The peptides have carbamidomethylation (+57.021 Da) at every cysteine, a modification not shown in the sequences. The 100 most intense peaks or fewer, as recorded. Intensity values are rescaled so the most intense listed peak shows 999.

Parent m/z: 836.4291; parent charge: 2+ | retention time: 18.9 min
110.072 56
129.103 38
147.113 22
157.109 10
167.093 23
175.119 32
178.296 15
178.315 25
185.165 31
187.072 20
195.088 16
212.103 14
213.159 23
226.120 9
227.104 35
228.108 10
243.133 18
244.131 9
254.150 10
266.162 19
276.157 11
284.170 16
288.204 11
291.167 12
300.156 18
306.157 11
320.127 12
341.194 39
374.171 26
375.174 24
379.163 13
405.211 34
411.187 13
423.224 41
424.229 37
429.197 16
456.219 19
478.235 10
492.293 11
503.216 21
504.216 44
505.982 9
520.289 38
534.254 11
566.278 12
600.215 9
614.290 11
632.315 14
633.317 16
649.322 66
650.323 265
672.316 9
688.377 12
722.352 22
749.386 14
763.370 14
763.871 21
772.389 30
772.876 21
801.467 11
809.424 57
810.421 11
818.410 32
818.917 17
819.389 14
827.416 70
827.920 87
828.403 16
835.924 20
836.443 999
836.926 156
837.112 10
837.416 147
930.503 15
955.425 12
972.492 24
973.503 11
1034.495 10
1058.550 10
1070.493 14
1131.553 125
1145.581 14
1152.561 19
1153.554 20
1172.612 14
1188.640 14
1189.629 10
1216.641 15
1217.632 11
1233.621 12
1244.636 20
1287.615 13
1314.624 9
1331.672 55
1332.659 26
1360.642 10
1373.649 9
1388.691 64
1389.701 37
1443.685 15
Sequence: RTYVPALEQSADGHK - 99%
Modifications: none | Precursor mass error: +3.6 ppm | Bond coverage: 10 of 14 | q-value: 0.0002 | Source protein: RNA-binding protein 10 (RBM10, P98175) | Location: 613-627 | Organism: Homo sapiens | Stretches of unproven order: R1-V4, P5-A6
Annotation: 827.920 = precursor-NH3++ | 827.416 = precursor-H2O++ | 1388.691 = b13 | 110.072 = H immonium | 1331.672 = b12 | 341.194 = y3 | 129.103 = y1-H2O | 520.289 = b4 | 1389.701 = b13 iso1 | 147.113 = y1 | 763.871 = b14++ iso1 | 456.219 = y4 | 266.162 = y2-H2O | 1152.561 = y11 | 284.170 = y2 | 1216.641 = b11 | 930.503 = b8 | 1145.581 = b10 | 1188.640 = a11 | 763.370 = b14++ | 688.377 = b6 | 1233.621 = y12-H2O | 492.293 = a4 | 801.467 = b7 | 614.290 = y6 | 1058.550 = b9 | 1314.624 = b12-NH3
Likely also present: EGLELPEDEEEKKK (2+), giving 187.072 = b2 | 300.156 = b3 | 429.197 = b4 | 1034.495 = y8 | 1131.553 = y9 | 1244.636 = y10

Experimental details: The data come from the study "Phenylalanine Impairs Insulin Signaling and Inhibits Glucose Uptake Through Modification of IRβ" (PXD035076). Derived from Homo sapiens. The sample: strain: HepG2; material: cells; genotype: ectopic expression of FLAG-tagged insulin receptor; extract: anti-FLAG immunoprecipitation of insulin receptor, on-bead trypsin digest. The protein sample was treated with trypsin for digestion. For these measurements the instrument was Orbitrap Fusion Lumos and fragmentation was done by HCD.